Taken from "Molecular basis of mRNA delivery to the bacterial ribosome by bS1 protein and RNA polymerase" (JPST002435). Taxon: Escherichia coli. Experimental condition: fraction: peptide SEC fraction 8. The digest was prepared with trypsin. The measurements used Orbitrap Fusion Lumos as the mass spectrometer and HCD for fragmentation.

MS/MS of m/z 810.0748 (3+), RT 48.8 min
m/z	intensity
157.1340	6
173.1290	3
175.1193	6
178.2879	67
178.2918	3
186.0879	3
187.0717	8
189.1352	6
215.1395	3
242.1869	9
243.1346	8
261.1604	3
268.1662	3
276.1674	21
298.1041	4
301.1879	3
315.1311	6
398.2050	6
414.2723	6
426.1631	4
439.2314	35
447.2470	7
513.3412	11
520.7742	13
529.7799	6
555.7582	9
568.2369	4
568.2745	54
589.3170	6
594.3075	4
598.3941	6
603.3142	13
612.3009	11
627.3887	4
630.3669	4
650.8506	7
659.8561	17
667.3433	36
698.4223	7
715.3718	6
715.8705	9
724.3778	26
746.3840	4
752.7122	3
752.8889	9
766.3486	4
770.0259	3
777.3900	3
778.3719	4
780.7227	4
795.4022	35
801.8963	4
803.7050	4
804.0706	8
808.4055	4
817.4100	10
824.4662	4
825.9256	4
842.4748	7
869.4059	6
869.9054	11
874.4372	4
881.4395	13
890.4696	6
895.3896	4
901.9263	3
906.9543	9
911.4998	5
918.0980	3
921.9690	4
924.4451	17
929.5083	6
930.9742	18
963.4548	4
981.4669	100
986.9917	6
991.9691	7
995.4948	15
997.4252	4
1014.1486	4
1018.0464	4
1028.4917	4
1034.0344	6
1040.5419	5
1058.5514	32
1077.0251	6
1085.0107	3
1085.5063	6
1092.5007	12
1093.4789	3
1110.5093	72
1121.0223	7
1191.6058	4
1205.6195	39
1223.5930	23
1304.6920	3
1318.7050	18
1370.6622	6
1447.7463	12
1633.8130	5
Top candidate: unknown
Measured neutral mass: 2427.203 Da